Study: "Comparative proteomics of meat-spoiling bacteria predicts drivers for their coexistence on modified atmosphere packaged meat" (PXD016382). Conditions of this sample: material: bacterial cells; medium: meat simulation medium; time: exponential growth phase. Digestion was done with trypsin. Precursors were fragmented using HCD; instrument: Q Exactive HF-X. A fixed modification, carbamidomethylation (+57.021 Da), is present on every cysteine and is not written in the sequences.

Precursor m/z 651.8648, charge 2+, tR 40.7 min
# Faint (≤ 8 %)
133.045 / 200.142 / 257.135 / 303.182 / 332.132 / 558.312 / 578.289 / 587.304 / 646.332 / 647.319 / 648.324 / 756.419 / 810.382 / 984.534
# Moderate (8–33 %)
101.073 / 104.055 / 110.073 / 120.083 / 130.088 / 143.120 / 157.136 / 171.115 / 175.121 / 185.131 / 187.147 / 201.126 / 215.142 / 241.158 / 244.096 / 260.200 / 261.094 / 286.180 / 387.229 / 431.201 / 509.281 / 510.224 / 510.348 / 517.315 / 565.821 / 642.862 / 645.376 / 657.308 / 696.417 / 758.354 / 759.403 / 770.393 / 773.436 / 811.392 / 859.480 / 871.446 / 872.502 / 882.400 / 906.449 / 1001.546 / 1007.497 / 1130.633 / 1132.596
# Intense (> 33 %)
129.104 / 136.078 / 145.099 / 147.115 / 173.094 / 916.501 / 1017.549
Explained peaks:
110.073 imm(H)
129.104 y1-H2O
130.088 y1-NH3
136.078 imm(Y)
145.099 a2
147.115 y1
157.136 internal-AI-CO
173.094 b2
185.131 internal-AI
187.147 internal-IT-CO
215.142 internal-IT
260.200 y2
286.180 b3
387.229 b4
509.281 y9++
510.348 y4
565.821 y10++
642.862 prec-H2O++
646.332 b7-H2O
696.417 y6
859.480 y7
916.501 y8
1017.549 y9
1130.633 y10
First choice: TAITGYGEHLIK
Est. probability: 0.99
Mods: none; Calculated monoisotopic mass: 1301.6980 Da; Precursor error: +13.1 ppm; Bond coverage: 8 of 11; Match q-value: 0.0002
Probably mixed in: VAMEVQQTLQR (2+, m/z 651.86): b2 171.115, y1 175.121, y2 303.182, b4 431.201, y4 517.315, y5 645.376, y6 773.436, y7 872.502, y8 1001.546, y9 1132.596